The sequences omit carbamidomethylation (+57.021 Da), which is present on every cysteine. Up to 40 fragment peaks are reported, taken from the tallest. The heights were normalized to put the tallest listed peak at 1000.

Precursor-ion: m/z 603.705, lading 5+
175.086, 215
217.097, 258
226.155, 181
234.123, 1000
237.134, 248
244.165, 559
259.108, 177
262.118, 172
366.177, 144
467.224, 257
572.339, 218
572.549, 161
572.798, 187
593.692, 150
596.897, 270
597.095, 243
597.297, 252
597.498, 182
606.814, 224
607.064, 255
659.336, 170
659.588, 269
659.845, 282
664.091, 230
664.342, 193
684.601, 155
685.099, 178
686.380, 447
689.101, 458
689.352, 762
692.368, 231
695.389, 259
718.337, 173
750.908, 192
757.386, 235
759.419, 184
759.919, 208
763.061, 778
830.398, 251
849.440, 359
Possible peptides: {"NFTEVHPDYGSHIQALLDKYNAEKPK": "highly likely, 90%"}
Modified residues: none
Cleavages seen: 9 of 25
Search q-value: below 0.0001
Peak labels:
175.086, 215 "unassigned"
217.097, 258 "unassigned"
226.155, 181 "y(2)-H2O"
234.123, 1000 "a(2)"
237.134, 248 "unassigned"
244.165, 559 "y(2)"
259.108, 177 "unassigned"
262.118, 172 "b(2)"
366.177, 144 "int. EVH"
467.224, 257 "int. TEVH"
572.339, 218 "y(5)"
572.549, 161 "unassigned"
572.798, 187 "unassigned"
593.692, 150 "unassigned"
596.897, 270 "unassigned"
597.095, 243 "unassigned"
597.297, 252 "unassigned"
597.498, 182 "unassigned"
606.814, 224 "unassigned"
607.064, 255 "unassigned"
659.336, 170 "unassigned"
659.588, 269 "unassigned"
659.845, 282 "unassigned"
664.091, 230 "unassigned"
664.342, 193 "unassigned"
684.601, 155 "unassigned"
685.099, 178 "unassigned"
686.380, 447 "y(6)"
689.101, 458 "unassigned"
689.352, 762 "unassigned"
692.368, 231 "y(18)³⁺"
695.389, 259 "y(12)²⁺"
718.337, 173 "unassigned"
750.908, 192 "y(13)-NH3²⁺"
757.386, 235 "unassigned"
759.419, 184 "y(13)²⁺"
759.919, 208 "y(13)²⁺ M+1"
763.061, 778 "y(20)³⁺"
830.398, 251 "unassigned"
849.440, 359 "y(7)"

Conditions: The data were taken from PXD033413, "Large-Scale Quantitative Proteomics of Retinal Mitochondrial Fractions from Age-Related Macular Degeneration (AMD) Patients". The origin of the sample is Homo sapiens. Recorded for this sample: material: retinal pigment epithelium, organelle-enriched fraction; clinical group: early AMD (Minnesota Grading System stage 2). The proteins had been digested by trypsin. MS/MS acquired on Orbitrap Fusion Lumos.